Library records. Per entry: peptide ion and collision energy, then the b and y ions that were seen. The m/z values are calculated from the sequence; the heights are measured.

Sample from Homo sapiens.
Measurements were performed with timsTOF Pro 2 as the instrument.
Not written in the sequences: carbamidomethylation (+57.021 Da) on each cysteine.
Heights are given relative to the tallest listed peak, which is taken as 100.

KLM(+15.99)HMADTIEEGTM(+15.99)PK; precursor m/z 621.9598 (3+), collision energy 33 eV
244.1656	47	y2
246.6280	36	y4²⁺
391.2010	34	y3
422.1962	49	b7²⁺
472.7201	72	b8²⁺
492.2487	31	y4
526.2806	78	b4
529.2621	49	b9²⁺
549.2701	51	y5
593.7834	40	b10²⁺
658.3047	45	b11²⁺
669.7994	46	y12²⁺
678.3127	55	y6
728.3582	27	b6
807.3553	47	y7
843.3851	76	b7
859.3834	28	b15²⁺
920.4393	28	y8
944.4329	28	b8
1057.5168	100	b9
1136.5140	26	y10
1186.5594	50	b10
1207.5511	25	y11

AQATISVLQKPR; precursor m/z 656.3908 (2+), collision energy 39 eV
271.1401	56	b3
372.1878	43	b4
400.2667	44	y3
485.2718	53	b5
528.3253	100	y4
572.3038	42	b6
641.4093	44	y5
740.4777	67	y6
827.5098	58	y7
940.5938	91	y8
1041.6415	40	y9
1112.6786	76	y10
1240.7372	36	y11

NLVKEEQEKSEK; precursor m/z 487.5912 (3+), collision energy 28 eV
491.2824	100	y4
503.7380	95	y8²⁺
567.7855	65	y9²⁺
617.3197	86	y10²⁺
877.4261	56	y7
1006.4688	74	y8
1134.5637	38	y9

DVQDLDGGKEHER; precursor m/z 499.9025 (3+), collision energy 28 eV
304.1616	41	y2
406.7041	100	y7²⁺
458.1881	56	b4
464.2176	57	y8²⁺
464.7222	46	b9²⁺
520.7596	49	y9²⁺
570.2631	48	y4
571.2722	29	b5
578.2731	64	y10²⁺
642.3024	62	y11²⁺
686.2991	75	b6
698.3580	84	y5
755.3795	17	y6
812.4009	7	y7
927.4279	31	y8
928.4371	52	b9
1040.5120	43	y9
1155.5389	7	y10

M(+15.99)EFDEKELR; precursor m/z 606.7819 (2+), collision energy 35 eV
288.2030	64	y2
417.2456	71	y3
539.1806	34	b4
545.3406	55	y4
674.3832	44	y5
789.4101	9	y6
925.3608	40	b7
936.4785	100	y7
1065.5211	39	y8

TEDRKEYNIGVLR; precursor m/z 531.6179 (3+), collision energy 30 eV
279.1921	40	y5²⁺
380.1852	51	b6²⁺
387.2714	21	y3
417.7452	50	y7²⁺
444.2929	100	y4
461.7169	32	b7²⁺
518.7383	28	b8²⁺
546.3140	46	y9²⁺
557.3770	98	y5
575.2804	10	b9²⁺
624.3646	57	y10²⁺
630.3206	18	b5
671.4199	59	y6
681.8781	29	y11²⁺
746.3994	83	y12²⁺
759.3632	32	b6
834.4832	27	y7
922.4265	50	b7
963.5258	44	y8
1036.4694	21	b8
1091.6207	33	y9

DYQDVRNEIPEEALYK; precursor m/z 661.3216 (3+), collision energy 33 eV
279.0975	24	b2
310.1761	23	y2
407.1561	18	b3
425.2213	100	y7²⁺
446.2014	16	b7²⁺
481.7633	36	y8²⁺
494.2973	6	y4
510.7227	23	b8²⁺
522.1830	18	b4
621.2515	20	b5
623.3399	22	y5
681.3566	20	y11²⁺
730.8908	12	y12²⁺
752.3825	27	y6
777.3526	14	b6
788.4043	17	y13²⁺
849.4352	81	y7
852.4336	22	y14²⁺
891.3955	11	b7
962.5193	2	y8
1020.4381	38	b8
1133.5222	22	b9
1205.6049	7	y10

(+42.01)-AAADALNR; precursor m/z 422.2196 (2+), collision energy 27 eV
289.1619	70	y2
371.1561	96	b4
402.2459	65	y3
588.3100	89	y5
659.3471	100	y6
730.3842	44	y7

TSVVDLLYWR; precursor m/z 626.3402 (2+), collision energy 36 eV
387.2238	13	b4
502.2508	27	b5
524.2616	22	y3
615.3348	33	b6
637.3456	15	y4
750.4297	39	y5
865.4567	100	y6
964.5251	62	y7
1063.5935	16	y8
1150.6255	24	y9

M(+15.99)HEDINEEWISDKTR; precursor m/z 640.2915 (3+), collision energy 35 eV
276.1666	12	y2
285.1016	38	b2
303.6639	52	y5²⁺
404.2616	34	y3
414.1442	56	b3
443.1740	100	b7²⁺
453.2456	71	y7²⁺
519.2885	54	y4
529.1711	81	b4
582.2882	48	y9²⁺
606.3206	46	y5
639.3097	54	y10²⁺
642.2552	27	b5
719.4046	54	y6
753.3652	54	y12²⁺
756.2981	41	b6
817.8865	42	y13²⁺
885.3407	77	b7
886.4159	35	y14²⁺
905.4839	82	y7
1014.3833	42	b8
1034.5265	43	y8
1163.5691	13	y9
1200.4626	24	b9